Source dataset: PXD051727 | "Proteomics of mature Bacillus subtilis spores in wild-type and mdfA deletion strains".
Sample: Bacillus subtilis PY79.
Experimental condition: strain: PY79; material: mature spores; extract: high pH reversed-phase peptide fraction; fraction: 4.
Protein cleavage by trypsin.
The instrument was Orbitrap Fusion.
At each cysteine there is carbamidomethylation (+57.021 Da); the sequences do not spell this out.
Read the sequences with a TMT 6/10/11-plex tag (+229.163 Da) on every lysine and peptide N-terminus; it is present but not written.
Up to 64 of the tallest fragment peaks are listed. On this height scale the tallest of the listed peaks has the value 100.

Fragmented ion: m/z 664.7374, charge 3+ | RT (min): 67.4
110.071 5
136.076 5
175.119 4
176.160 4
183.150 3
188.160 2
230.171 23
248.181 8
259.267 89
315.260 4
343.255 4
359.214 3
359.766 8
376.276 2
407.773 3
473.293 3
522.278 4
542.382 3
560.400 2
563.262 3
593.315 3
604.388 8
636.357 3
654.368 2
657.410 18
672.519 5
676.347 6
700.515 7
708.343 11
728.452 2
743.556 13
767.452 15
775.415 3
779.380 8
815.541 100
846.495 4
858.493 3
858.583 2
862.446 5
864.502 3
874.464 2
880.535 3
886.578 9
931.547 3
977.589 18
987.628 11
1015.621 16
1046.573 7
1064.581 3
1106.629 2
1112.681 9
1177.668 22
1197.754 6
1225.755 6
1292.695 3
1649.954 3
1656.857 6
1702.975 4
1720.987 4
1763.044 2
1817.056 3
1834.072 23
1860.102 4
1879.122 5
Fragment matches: 604.388 y3 +KDL | 767.452 y4 +Y | 880.535 y5 +I | 977.589 y6 +P | 1106.629 y7 +E | 1177.668 y8 +A | 1292.695 y9 +N[+0.9840] | 1649.954 y10 +K | 343.255 b1 +L | 700.515 b2 +K | 815.541 b3 +N[+0.9840] | 886.578 b4 +A | 1015.621 b5 +E | 1112.681 b6 +P | 1225.755 b7 +I | 315.260 a1 | 672.519 a2 | 858.583 a4 | 987.628 a5 | 473.293 int KN[+0.9840] | 636.357 int YKD | 846.495 int PIYKD | 136.076 immonium Y | 230.171 whole tag
Interpretation: LKN[+0.9840]AEPIYKDL
Est. probability: 0.99
Precursor error: -0.4 ppm
Cleavages seen: 8 of 10
Observed mass: 1991.190 Da
Order taken from the database: K9-L11